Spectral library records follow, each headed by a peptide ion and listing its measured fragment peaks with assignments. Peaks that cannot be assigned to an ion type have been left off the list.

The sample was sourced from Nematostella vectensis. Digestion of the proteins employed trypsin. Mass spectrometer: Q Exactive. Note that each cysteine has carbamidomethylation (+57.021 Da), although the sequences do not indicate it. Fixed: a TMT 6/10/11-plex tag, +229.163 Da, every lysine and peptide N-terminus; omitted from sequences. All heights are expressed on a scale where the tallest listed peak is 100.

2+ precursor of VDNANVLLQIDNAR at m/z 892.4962
1. (112.087, 6) "R-NH3 immonium"
2. (158.092, 7) "y1-NH3+"
3. (175.119, 42) "y1+"
4. (229.129, 6) "y2-NH3+"
5. (230.169, 100) "whole tag"
6. (242.149, 5) "internal-LQ"
7. (246.155, 7) "y2+"
8. (301.243, 34) "a1+"
9. (329.237, 50) "b1+"
10. (343.173, 7) "y3-NH3+"
11. (360.198, 68) "y3+"
12. (444.264, 46) "b2+"
13. (475.223, 6) "y4+"
14. (558.306, 16) "b3+"
15. (601.349, 7) "a4+"
16. (629.344, 12) "b4+"
17. (716.371, 9) "y6+"
18. (743.385, 31) "b5+"
19. (814.457, 9) "a6+"
20. (829.454, 9) "y7+"
21. (842.455, 31) "b6+"
22. (883.488, 9) "parent-H2O++"
23. (942.535, 16) "y8+"
24. (955.537, 27) "b7+"
25. (1041.601, 8) "y9+"
26. (1068.620, 17) "b8+"
27. (1155.646, 10) "y10+"
28. (1196.683, 11) "b9+"
29. (1226.684, 11) "y11+"
30. (1340.724, 35) "y12+"
31. (1424.788, 9) "b11+"
32. (1455.751, 25) "y13+"
Assignment confidence: very high